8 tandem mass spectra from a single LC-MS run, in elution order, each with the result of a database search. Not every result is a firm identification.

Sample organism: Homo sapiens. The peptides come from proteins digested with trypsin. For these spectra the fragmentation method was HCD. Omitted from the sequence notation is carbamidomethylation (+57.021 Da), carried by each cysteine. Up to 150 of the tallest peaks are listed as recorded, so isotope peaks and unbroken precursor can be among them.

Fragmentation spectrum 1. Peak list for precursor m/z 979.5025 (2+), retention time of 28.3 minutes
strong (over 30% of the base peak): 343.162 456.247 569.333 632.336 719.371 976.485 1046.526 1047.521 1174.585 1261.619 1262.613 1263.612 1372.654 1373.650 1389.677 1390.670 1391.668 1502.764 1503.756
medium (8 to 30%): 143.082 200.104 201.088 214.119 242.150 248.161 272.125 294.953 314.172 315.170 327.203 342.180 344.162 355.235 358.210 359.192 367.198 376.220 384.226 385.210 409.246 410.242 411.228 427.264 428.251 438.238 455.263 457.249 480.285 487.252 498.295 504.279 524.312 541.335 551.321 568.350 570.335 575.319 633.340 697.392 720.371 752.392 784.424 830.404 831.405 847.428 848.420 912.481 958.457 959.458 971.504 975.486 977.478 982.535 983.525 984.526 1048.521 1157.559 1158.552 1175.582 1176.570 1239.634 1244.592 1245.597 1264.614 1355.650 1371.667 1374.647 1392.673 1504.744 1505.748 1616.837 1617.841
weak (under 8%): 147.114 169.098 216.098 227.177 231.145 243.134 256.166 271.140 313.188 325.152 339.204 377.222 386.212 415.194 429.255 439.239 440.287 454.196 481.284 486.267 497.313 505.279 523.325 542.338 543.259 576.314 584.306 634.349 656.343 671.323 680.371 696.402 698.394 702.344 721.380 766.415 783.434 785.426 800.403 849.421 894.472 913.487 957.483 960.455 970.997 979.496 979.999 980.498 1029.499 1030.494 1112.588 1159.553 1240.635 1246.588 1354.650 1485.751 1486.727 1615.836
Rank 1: AAAQ(deam)LLQSQAQQSGAQQTK
Confidence: 0.99
Fragment annotation: 143.082 b2 | 147.114 y1 | 200.104 QA internal | 201.088 AQ(deam) internal | 214.119 b3 | 216.098 QS internal | 227.177 LL internal | 242.150 LQ internal | 243.134 Q(deam)L internal | 248.161 y2 | 272.125 AAQ(deam) internal | 314.172 AQ(deam)L internal | 315.170 a4 | 325.152 b4-18 | 343.162 b4 | 344.162 b4 isotope | 355.235 LLQ internal | 358.210 y3-18 | 359.192 y3-17 | 376.220 y3 | 377.222 y3 isotope | 385.210 AAQ(deam)L internal | 386.212 AAQ(deam)L internal isotope | 415.194 QSQA internal | 428.251 a5 | 429.255 a5 isotope | 438.238 b5-18 | 439.239 b5-18 isotope | 456.247 b5 | 457.249 b5 isotope | 486.267 y4-18 | 487.252 y4-17 | 504.279 y4 | 505.279 y4 isotope | 541.335 a6 | 542.338 a6 isotope | 551.321 b6-18 | 569.333 b6 | 570.335 b6 isotope | 575.319 y5 | 632.336 y6 | 633.340 y6 isotope | 634.349 y6 2nd isotope | 680.371 b7-17 | 697.392 b7 | 698.394 b7 isotope | 702.344 y7-17 | 719.371 y7 | 720.371 y7 isotope | 721.380 y7 2nd isotope | 766.415 b8-18 | 784.424 b8 | 785.426 b8 isotope | 830.404 y8-17 | 831.405 y8-17 isotope | 847.428 y8 | 894.472 b9-18 | 912.481 b9 | 913.487 b9 isotope | 957.483 y9-18 | 958.457 y9-17 | 959.458 y9-17 isotope | 960.455 y9-17 2nd isotope | 970.997 parent-17^2+ | 971.504 parent-17^2+ isotope | 975.486 y9 | 983.525 b10 | 984.526 b10 isotope | 1029.499 y10-17 | 1030.494 y10-17 isotope | 1046.526 y10 | 1047.521 y10 isotope | 1048.521 y10 2nd isotope | 1157.559 y11-17 | 1174.585 y11 | 1175.582 y11 isotope | 1239.634 b12 | 1240.635 b12 isotope | 1244.592 y12-17 | 1245.597 y12-17 isotope | 1261.619 y12 | 1262.613 y12 isotope | 1263.612 y12 2nd isotope | 1264.614 y12 3rd isotope | 1371.667 y13-18 | 1372.654 y13-17 | 1373.650 y13-17 isotope | 1374.647 y13-17 2nd isotope | 1389.677 y13 | 1390.670 y13 isotope | 1391.668 y13 2nd isotope | 1392.673 y13 3rd isotope | 1502.764 y14 | 1503.756 y14 isotope | 1615.836 y15

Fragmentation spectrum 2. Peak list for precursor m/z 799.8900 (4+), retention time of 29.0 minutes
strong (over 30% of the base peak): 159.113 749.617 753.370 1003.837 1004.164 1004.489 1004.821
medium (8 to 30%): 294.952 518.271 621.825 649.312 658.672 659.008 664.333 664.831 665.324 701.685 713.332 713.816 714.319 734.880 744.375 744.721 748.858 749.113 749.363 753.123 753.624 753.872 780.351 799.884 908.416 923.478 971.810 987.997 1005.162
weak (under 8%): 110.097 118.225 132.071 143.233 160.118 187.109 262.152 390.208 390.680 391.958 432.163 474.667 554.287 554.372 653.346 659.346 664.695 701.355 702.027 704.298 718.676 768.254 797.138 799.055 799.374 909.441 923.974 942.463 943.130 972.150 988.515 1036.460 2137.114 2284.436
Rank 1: SVPSGNRPQQDQQGRPLSVQ(deam)QQMMQQSR
Confidence: 0.20
Runners-up: SVPSGNRPQQDQ(deam)QGRPLSVQQQMMQQSR, 0.20; SVPSGNRPQQDQQ(deam)GRPLSVQQQMMQQSR, 0.20; SVPSGNRPQQ(deam)DQQGRPLSVQQQMMQQSR, 0.15
Positional isomers that this scan does not fully resolve.
Fragment annotation (first sequence): 159.113 a2 | 160.118 a2 isotope | 187.109 b2 | 262.152 y2 | 390.208 y3 | 390.680 y6^2+ | 518.271 y4 | 649.312 y5 | 753.370 y26^4+ | 753.624 y26^4+ isotope | 753.872 y26^4+ 2nd isotope | 780.351 y6 | 908.416 y7 | 923.478 b9 | 971.810 y25^3+ | 972.150 y25^3+ isotope | 1036.460 y8

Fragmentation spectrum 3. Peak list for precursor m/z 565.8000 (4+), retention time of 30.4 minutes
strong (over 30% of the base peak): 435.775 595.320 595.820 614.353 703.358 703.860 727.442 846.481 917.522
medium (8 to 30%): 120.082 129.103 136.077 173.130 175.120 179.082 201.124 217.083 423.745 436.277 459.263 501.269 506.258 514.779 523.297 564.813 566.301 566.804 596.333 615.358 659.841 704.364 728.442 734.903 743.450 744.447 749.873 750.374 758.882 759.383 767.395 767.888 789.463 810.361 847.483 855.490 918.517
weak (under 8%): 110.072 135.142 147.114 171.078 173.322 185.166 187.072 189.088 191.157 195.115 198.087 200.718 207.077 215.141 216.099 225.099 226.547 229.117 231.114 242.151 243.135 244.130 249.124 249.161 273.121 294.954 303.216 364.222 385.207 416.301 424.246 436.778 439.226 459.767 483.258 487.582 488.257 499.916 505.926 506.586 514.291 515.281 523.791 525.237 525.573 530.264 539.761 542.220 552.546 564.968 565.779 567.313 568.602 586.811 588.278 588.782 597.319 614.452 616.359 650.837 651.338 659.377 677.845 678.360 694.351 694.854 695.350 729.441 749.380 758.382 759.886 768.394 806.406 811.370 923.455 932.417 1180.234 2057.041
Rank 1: KTAAELLQSQ(deam)GSQAGGSQTLKR
Confidence: 0.90
Fragment annotation: 175.120 y1 | 187.072 Q(deam)G internal | 189.088 SQ(deam)-28 internal | 198.087 QS-18 internal | 215.141 TL internal | 216.099 QS internal | 217.083 SQ(deam) internal | 242.151 LQ internal | 243.135 EL internal | 244.130 TAA internal | 273.121 GSQ internal | 303.216 y2 | 364.222 b7^2+ | 385.207 AAEL internal | 416.301 y3 | 423.745 y8^2+ | 424.246 y8^2+ isotope | 459.263 y9^2+ | 459.767 y9^2+ isotope | 483.258 b5-18 | 501.269 b5 | 514.291 y10-18^2+ | 514.779 y10-17^2+ | 515.281 y10-17^2+ isotope | 523.297 y10^2+ | 586.811 y12-17^2+ | 595.320 y12^2+ | 595.820 y12^2+ isotope | 614.353 b6 | 615.358 b6 isotope | 616.359 b6 2nd isotope | 650.837 y13-18^2+ | 651.338 y13-18^2+ isotope | 659.841 y13^2+ | 694.351 y14-18^2+ | 694.854 y14-18^2+ isotope | 695.350 y14-18^2+ 2nd isotope | 703.358 y14^2+ | 703.860 y14^2+ isotope | 704.364 y14^2+ 2nd isotope | 727.442 b7 | 728.442 b7 isotope | 729.441 b7 2nd isotope | 758.382 y15-18^2+ | 758.882 y15-17^2+ | 759.383 y15-17^2+ isotope | 759.886 y15-17^2+ 2nd isotope | 767.395 y15^2+ | 789.463 y7 | 846.481 y8 | 847.483 y8 isotope | 855.490 b8 | 917.522 y9 | 918.517 y9 isotope

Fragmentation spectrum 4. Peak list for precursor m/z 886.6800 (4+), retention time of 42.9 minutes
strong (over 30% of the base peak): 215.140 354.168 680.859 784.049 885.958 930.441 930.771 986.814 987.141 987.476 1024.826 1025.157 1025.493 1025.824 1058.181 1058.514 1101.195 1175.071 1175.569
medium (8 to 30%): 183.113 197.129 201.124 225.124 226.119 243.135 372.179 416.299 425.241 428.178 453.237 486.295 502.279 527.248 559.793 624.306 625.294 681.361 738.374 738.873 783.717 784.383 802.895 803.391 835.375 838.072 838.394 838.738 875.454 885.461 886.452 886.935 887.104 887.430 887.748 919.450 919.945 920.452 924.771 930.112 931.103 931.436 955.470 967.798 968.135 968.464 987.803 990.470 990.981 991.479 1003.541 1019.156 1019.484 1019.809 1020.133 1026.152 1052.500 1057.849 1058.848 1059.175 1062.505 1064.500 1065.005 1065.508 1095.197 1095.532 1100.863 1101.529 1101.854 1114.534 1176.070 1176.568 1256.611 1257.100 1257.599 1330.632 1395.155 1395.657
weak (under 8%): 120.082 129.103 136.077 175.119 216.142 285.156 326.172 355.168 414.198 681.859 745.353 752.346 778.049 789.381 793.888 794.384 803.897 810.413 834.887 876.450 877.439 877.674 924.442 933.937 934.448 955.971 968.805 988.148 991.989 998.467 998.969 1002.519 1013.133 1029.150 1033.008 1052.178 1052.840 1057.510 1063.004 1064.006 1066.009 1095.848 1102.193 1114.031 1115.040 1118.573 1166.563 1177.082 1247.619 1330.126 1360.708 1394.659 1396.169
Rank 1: ELEVNGIEFYPQKEFDEDLEDKTENDKIR isolated at M+1
Confidence: 0.85
Fragment annotation: 120.082 imm F | 136.077 imm Y | 175.119 y1 | 215.140 a2 | 216.142 a2 isotope | 225.124 b2-18 | 226.119 PQ internal | 243.135 b2 | 285.156 NGI internal | 354.168 b3-18 | 355.168 b3-18 isotope | 372.179 b3 | 414.198 NGIE internal | 416.299 y3 | 453.237 b4-18 | 502.279 y8^2+ | 559.793 y9^2+ | 624.306 y10^2+ | 625.294 b6-17 | 680.859 y11^2+ | 681.361 y11^2+ isotope | 681.859 y11^2+ 2nd isotope | 738.374 y12^2+ | 738.873 y12^2+ isotope | 745.353 PQKEFD internal | 783.717 y19^3+ | 784.049 y19^3+ isotope | 784.383 y19^3+ 2nd isotope | 793.888 y13-18^2+ | 794.384 y13-18^2+ isotope | 802.895 y13^2+ | 803.391 y13^2+ isotope | 803.897 y13^2+ 2nd isotope | 838.072 y20^3+ | 875.454 y7 | 876.450 y7 isotope | 930.112 y22^3+ | 930.441 y22^3+ isotope | 930.771 y22^3+ 2nd isotope | 931.103 y22^3+ 3rd isotope | 933.937 y15^2+ | 967.798 y23^3+ | 968.135 y23^3+ isotope | 968.464 y23^3+ 2nd isotope | 968.805 y23^3+ 3rd isotope | 986.814 y24^3+ | 987.141 y24^3+ isotope | 987.476 y24^3+ 2nd isotope | 987.803 y24^3+ 3rd isotope | 998.467 y16^2+ | 998.969 y16^2+ isotope | 1003.541 y8 | 1024.826 y25^3+ | 1025.157 y25^3+ isotope | 1025.493 y25^3+ 2nd isotope | 1025.824 y25^3+ 3rd isotope | 1057.849 y26^3+ | 1058.181 y26^3+ isotope | 1058.514 y26^3+ 2nd isotope | 1058.848 y26^3+ 3rd isotope | 1100.863 y27^3+ | 1101.195 y27^3+ isotope | 1101.529 y27^3+ 2nd isotope | 1101.854 y27^3+ 3rd isotope | 1118.573 y9 | 1175.071 y19^2+ | 1175.569 y19^2+ isotope | 1176.070 y19^2+ 2nd isotope | 1176.568 y19^2+ 3rd isotope | 1247.619 y10 | 1256.611 y20^2+ | 1330.126 y21^2+ | 1330.632 y21^2+ isotope | 1360.708 y11 | 1394.659 y22^2+ | 1395.155 y22^2+ isotope | 1395.657 y22^2+ 2nd isotope | 1396.169 y22^2+ 3rd isotope

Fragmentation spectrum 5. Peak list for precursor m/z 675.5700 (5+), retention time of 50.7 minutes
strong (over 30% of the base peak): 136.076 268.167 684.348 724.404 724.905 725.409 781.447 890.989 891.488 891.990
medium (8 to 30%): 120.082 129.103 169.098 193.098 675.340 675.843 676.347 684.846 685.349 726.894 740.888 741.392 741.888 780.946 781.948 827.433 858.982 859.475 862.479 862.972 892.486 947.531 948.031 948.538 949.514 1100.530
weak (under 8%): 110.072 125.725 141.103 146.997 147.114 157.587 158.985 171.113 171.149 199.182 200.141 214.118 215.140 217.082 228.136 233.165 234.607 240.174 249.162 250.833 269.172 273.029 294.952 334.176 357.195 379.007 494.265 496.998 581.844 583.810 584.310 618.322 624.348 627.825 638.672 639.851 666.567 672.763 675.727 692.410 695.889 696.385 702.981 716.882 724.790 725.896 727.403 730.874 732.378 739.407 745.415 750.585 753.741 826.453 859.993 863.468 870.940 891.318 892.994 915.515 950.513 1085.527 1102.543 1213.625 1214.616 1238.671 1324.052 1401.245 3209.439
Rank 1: PAVPMKPMSINSNLLGYIGIDTIIEQM(ox)RKK
Confidence: 0.90
Fragment annotation: 129.103 y1-18 | 136.076 imm Y | 141.103 a2 | 147.114 y1 | 169.098 b2 | 171.113 AV internal | 200.141 IN-28 internal | 215.140 TI internal | 217.082 DT internal | 228.136 IN internal | 240.174 a3 | 268.167 b3 | 269.172 b3 isotope | 334.176 LGY internal | 357.195 PMK internal | 583.810 b11^2+ | 584.310 b11^2+ isotope | 618.322 b12-18^2+ | 684.348 b13^2+ | 684.846 b13^2+ isotope | 685.349 b13^2+ 2nd isotope | 695.889 y11^2+ | 696.385 y11^2+ isotope | 724.404 y12^2+ | 724.905 y12^2+ isotope | 725.409 y12^2+ 2nd isotope | 732.378 b14-17^2+ | 740.888 b14^2+ | 741.392 b14^2+ isotope | 741.888 b14^2+ 2nd isotope | 780.946 y13^2+ | 781.447 y13^2+ isotope | 781.948 y13^2+ 2nd isotope | 862.479 y14^2+ | 890.989 y15^2+ | 891.488 y15^2+ isotope | 891.990 y15^2+ 2nd isotope | 892.486 y15^2+ 3rd isotope | 947.531 y16^2+ | 948.031 y16^2+ isotope | 948.538 y16^2+ 2nd isotope

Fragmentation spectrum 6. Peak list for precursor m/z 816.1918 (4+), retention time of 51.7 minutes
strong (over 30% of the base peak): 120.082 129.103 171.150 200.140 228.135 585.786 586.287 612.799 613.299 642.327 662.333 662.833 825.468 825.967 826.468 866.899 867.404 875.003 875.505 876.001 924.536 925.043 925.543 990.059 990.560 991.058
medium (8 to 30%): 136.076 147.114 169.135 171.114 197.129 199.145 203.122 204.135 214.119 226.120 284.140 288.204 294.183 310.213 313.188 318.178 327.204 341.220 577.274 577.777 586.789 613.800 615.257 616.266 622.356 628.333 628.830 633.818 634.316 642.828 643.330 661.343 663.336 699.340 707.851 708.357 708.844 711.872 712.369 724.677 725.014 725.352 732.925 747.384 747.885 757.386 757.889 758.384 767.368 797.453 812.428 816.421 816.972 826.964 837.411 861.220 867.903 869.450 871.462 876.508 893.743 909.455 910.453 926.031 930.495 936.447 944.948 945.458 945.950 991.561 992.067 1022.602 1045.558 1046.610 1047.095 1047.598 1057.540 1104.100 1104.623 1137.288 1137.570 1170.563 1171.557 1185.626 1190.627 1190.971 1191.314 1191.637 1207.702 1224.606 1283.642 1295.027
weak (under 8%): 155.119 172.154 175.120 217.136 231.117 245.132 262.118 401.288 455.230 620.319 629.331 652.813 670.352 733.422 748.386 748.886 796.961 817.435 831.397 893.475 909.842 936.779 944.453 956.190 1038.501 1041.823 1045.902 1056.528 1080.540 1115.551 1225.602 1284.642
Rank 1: KTMKTGFDFNIMVVGQSGLGKSTLVNTLFK
Confidence: 0.99
Fragment annotation: 120.082 imm F | 129.103 y1-18 | 147.114 y1 | 204.135 y3^2+ | 228.135 GLG internal | 294.183 y2 | 327.204 LVN internal | 455.230 b8^2+ | 577.274 b10-17^2+ | 577.777 b10-17^2+ isotope | 585.786 b10^2+ | 586.287 b10^2+ isotope | 586.789 b10^2+ 2nd isotope | 622.356 y5 | 633.818 b11-17^2+ | 634.316 b11-17^2+ isotope | 642.327 b11^2+ | 642.828 b11^2+ isotope | 643.330 b11^2+ 2nd isotope | 699.340 b12-17^2+ | 707.851 b12^2+ | 708.357 b12^2+ isotope | 732.925 y14^2+ | 733.422 y14^2+ isotope | 747.384 b21^3+ | 757.386 b13^2+ | 757.889 b13^2+ isotope | 758.384 b13^2+ 2nd isotope | 796.961 y15^2+ | 825.468 y16^2+ | 825.967 y16^2+ isotope | 826.468 y16^2+ 2nd isotope | 826.964 y16^2+ 3rd isotope | 875.003 y17^2+ | 875.505 y17^2+ isotope | 876.001 y17^2+ 2nd isotope | 876.508 y17^2+ 3rd isotope | 909.455 b8 | 910.453 b8 isotope | 924.536 y18^2+ | 925.043 y18^2+ isotope | 925.543 y18^2+ 2nd isotope | 990.059 y19^2+ | 990.560 y19^2+ isotope | 991.058 y19^2+ 2nd isotope | 991.561 y19^2+ 3rd isotope | 1022.602 y9 | 1038.501 b9-18 | 1046.610 y20^2+ | 1056.528 b9 | 1057.540 b9 isotope | 1170.563 b10 | 1171.557 b10 isotope | 1207.702 y11 | 1283.642 b11 | 1284.642 b11 isotope

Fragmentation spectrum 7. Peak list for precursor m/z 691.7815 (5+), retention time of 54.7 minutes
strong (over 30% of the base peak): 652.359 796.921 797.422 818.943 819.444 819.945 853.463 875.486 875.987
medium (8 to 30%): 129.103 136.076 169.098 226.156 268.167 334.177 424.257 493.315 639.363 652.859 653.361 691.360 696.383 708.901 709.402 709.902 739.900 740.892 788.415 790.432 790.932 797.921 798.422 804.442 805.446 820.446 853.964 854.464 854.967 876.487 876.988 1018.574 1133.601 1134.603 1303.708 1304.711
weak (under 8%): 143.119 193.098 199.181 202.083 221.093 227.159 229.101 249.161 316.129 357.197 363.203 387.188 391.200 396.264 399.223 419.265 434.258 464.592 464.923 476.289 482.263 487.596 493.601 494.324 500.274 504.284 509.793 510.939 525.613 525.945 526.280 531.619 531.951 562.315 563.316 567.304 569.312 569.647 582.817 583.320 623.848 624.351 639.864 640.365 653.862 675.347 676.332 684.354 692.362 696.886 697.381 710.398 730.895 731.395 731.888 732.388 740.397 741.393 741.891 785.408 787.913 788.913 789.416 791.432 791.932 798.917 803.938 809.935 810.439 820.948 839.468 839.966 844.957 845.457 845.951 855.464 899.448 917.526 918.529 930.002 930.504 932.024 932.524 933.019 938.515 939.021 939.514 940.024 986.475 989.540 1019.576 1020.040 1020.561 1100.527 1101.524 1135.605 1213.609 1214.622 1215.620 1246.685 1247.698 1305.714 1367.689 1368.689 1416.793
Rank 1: PKPAVPMKPMSINSNLLGYIGIDTIIEQMRK
Confidence: 0.99
Fragment annotation: 129.103 y1-18 | 136.076 imm Y | 169.098 PA internal | 193.098 GY-28 internal | 202.083 NS internal | 221.093 GY internal | 226.156 b2 | 227.159 b2 isotope | 229.101 PM internal | 268.167 PAV internal | 316.129 NSN internal | 334.177 LGY internal | 357.197 PMK internal | 387.188 GIDT internal | 391.200 GYIG internal | 396.264 KPAV internal | 399.223 IGID internal | 434.258 y3 | 464.592 b13^3+ | 464.923 b13^3+ isotope | 476.289 b5-17 | 493.315 b5 | 493.601 b14^3+ | 509.793 y8^2+ | 531.619 b15^3+ | 531.951 b15^3+ isotope | 562.315 y4 | 563.316 y4 isotope | 567.304 y9^2+ | 569.312 b16^3+ | 569.647 b16^3+ isotope | 582.817 b11^2+ | 583.320 b11^2+ isotope | 623.848 y10^2+ | 624.351 PAVPMK internal | 639.363 b12^2+ | 639.864 b12^2+ isotope | 640.365 b12^2+ 2nd isotope | 652.359 y11^2+ | 652.859 y11^2+ isotope | 653.361 y11^2+ 2nd isotope | 653.862 y11^2+ 3rd isotope | 696.383 b13^2+ | 696.886 b13^2+ isotope | 697.381 b13^2+ 2nd isotope | 708.901 y12^2+ | 709.402 y12^2+ isotope | 709.902 y12^2+ 2nd isotope | 710.398 y12^2+ 3rd isotope | 730.895 b14-18^2+ | 731.395 b14-18^2+ isotope | 739.900 b14^2+ | 740.397 b14^2+ isotope | 740.892 b14^2+ 2nd isotope | 741.393 b14^2+ 3rd isotope | 787.913 b15-18^2+ | 790.432 y13^2+ | 790.932 y13^2+ isotope | 791.432 y13^2+ 2nd isotope | 791.932 y13^2+ 3rd isotope | 796.921 b15^2+ | 797.422 b15^2+ isotope | 797.921 b15^2+ 2nd isotope | 798.422 b15^2+ 3rd isotope | 804.442 y6 | 805.446 y6 isotope | 809.935 y14-18^2+ | 810.439 y14-18^2+ isotope | 818.943 y14^2+ | 819.444 y14^2+ isotope | 819.945 y14^2+ 2nd isotope | 820.446 y14^2+ 3rd isotope | 844.957 b16-17^2+ | 845.457 b16-17^2+ isotope | 853.463 b16^2+ | 853.964 b16^2+ isotope | 854.464 b16^2+ 2nd isotope | 854.967 b16^2+ 3rd isotope | 875.486 y15^2+ | 875.987 y15^2+ isotope | 876.487 y15^2+ 2nd isotope | 876.988 y15^2+ 3rd isotope | 917.526 y7 | 918.529 y7 isotope | 930.002 b18-17^2+ | 930.504 b18-17^2+ isotope | 932.024 y16^2+ | 932.524 y16^2+ isotope | 933.019 y16^2+ 2nd isotope | 938.515 b18^2+ | 939.021 b18^2+ isotope | 1018.574 y8 | 1019.576 y8 isotope | 1020.040 b19^2+ | 1133.601 y9 | 1134.603 y9 isotope | 1135.605 y9 2nd isotope | 1246.685 y10 | 1247.698 y10 isotope | 1303.708 y11 | 1304.711 y11 isotope | 1305.714 y11 2nd isotope | 1416.793 y12

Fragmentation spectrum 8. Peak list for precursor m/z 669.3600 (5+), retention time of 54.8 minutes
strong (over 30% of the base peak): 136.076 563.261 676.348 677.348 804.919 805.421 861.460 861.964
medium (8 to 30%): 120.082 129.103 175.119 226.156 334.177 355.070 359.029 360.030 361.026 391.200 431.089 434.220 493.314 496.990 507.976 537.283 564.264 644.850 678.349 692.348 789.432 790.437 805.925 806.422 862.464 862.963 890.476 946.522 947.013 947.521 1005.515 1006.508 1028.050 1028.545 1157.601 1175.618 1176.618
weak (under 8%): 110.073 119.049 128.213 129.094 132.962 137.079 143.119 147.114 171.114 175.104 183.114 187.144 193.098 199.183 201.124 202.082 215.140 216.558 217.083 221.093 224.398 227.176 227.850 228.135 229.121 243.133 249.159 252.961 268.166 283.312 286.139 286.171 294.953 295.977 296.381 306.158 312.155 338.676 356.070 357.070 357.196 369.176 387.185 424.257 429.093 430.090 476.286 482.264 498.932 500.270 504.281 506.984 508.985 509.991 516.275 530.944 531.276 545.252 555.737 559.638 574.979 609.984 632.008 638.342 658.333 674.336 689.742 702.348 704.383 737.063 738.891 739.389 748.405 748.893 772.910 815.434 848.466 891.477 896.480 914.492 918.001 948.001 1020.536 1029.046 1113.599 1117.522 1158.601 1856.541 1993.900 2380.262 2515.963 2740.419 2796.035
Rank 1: PKPAVPM(ox)KPMSINSNLLGYIGIDTIIEQMR
Confidence: 0.60
Runners-up: PKPAVPMKPM(ox)SINSNLLGYIGIDTIIEQMR, 0.40
Positional isomers that this scan does not fully resolve.
Fragment annotation (first sequence): 136.076 imm Y | 137.079 imm Y isotope | 143.119 AV-28 internal | 171.114 AV internal | 175.119 y1 | 183.114 SI-18 internal | 187.144 TI-28 internal | 193.098 GY-28 internal | 199.183 LL-28 internal | 201.124 SI internal | 202.082 NS internal | 215.140 TI internal | 217.083 DT internal | 221.093 GY internal | 226.156 b2 | 227.176 LL internal | 228.135 IN internal | 229.121 ID internal | 243.133 IE internal | 268.166 PAV internal | 286.139 GID internal | 306.158 y2 | 334.177 LGY internal | 338.676 y5^2+ | 357.196 KPM internal | 391.200 GYIG internal | 434.220 y3 | 476.286 b5-17 | 493.314 b5 | 498.932 b14^3+ | 545.252 y4-18 | 563.261 y4 | 564.264 y4 isotope | 644.850 y11^2+ | 658.333 y5-18 | 676.348 y5 | 677.348 y5 isotope | 678.349 y5 2nd isotope | 704.383 b13^2+ | 738.891 b14-18^2+ | 739.389 b14-17^2+ | 789.432 y6 | 790.437 y6 isotope | 804.919 b15^2+ | 805.421 b15^2+ isotope | 805.925 b15^2+ 2nd isotope | 806.422 b15^2+ 3rd isotope | 848.466 b8-17 | 861.460 b16^2+ | 861.964 b16^2+ isotope | 862.464 b16^2+ 2nd isotope | 862.963 b16^2+ 3rd isotope | 890.476 y7 | 891.477 y7 isotope | 918.001 b17^2+ | 946.522 b18^2+ | 1005.515 y8 | 1028.050 b19^2+ | 1028.545 b19^2+ isotope | 1029.046 b19^2+ 2nd isotope | 1157.601 y10-18 | 1158.601 y10-18 isotope | 1175.618 y10 | 1176.618 y10 isotope